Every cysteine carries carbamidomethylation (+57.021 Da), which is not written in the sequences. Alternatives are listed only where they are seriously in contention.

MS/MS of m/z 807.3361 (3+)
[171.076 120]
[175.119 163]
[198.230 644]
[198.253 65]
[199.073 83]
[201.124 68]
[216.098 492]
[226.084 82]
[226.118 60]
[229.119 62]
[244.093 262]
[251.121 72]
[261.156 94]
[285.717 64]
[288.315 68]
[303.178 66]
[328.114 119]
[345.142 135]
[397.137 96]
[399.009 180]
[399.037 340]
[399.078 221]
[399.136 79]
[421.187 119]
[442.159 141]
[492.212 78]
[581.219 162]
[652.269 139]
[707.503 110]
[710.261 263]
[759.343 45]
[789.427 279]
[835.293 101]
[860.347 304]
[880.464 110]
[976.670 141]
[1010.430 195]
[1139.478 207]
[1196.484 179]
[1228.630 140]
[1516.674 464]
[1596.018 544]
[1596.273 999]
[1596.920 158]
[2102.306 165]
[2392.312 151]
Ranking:
1. TNENLEPDSSHQCVVECCNK - very likely
Mods: only the fixed ones
Formula: C94H150N30O39S3
Calculated mass: 2418.9839 Da
Mass error: +1.1 ppm
Cleavages seen: 8 of 19
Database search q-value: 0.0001
Interpreted peaks: y2 (261.16) | y3 (421.19) | y4 (581.22) | y5 (710.26) | y9 (1196.48) | y14++ (860.35) | b2 (216.10) | b3 (345.14) | b2-NH3 (199.07) | b3-NH3 (328.11) | b4-NH3 (442.16) | int(PDSSHQ) (652.27)

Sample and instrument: The sample under study is from Schistosoma mansoni. Conditions of this sample: material: esophageal fragment; time: adult, 45 days after mouse infection. The digestion used trypsin.